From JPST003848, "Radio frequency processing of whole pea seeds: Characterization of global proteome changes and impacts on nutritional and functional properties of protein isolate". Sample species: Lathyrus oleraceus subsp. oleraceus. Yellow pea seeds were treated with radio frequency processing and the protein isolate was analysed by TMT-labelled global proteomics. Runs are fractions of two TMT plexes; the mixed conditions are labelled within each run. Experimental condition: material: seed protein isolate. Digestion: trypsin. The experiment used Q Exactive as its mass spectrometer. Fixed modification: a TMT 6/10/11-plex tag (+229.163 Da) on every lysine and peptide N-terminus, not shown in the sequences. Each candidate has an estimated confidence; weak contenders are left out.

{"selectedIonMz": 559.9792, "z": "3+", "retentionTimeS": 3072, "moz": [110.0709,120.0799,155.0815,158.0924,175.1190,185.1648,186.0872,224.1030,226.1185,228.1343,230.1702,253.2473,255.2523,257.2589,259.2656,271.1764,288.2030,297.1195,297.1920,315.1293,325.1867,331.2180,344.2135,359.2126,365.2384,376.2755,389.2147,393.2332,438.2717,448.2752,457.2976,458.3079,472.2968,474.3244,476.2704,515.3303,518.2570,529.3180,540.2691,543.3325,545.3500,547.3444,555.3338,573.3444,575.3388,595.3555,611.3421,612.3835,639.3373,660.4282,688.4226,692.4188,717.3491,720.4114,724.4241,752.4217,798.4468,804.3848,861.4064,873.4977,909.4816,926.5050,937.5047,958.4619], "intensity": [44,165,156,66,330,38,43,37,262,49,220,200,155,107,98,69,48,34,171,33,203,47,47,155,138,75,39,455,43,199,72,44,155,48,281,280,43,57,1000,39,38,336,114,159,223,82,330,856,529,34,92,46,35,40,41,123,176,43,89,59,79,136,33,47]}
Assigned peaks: 155.0815 int PG | 158.0924 y1-NH3+ | 175.1190 y1+ | 186.0872 int QG | 226.1185 int PGA | 228.1343 int GAV | 230.1702 whole tag | 271.1764 y2-NH3+ | 288.2030 y2+ | 297.1195 int QGE-H2O | 315.1293 int QGE | 325.1867 int PGAV | 365.2384 a1+ | 393.2332 b1+ | 438.2717 int PGAVI | 458.3079 y4+ | 476.2704 b2-CH4SO+ | 515.3303 y5+ | 540.2691 b2+ | 575.3388 b3-CH4SO+ | 595.3555 y6-NH3+ | 611.3421 a3+ | 612.3835 y6+ | 639.3373 b3+ | 688.4226 b4-CH4SO+ | 724.4241 a4+ | 752.4217 b4+ | 798.4468 y8+ | 873.4977 b6-CH4SO+ | 909.4816 y9-NH3+ | 926.5050 y9+ | 937.5047 b6+
Best match: YM[Oxidation]VIQGEPGAVIR (prob. 0.99)
Mods: oxidation on M2 | Calculated mass: 1676.9123 Da | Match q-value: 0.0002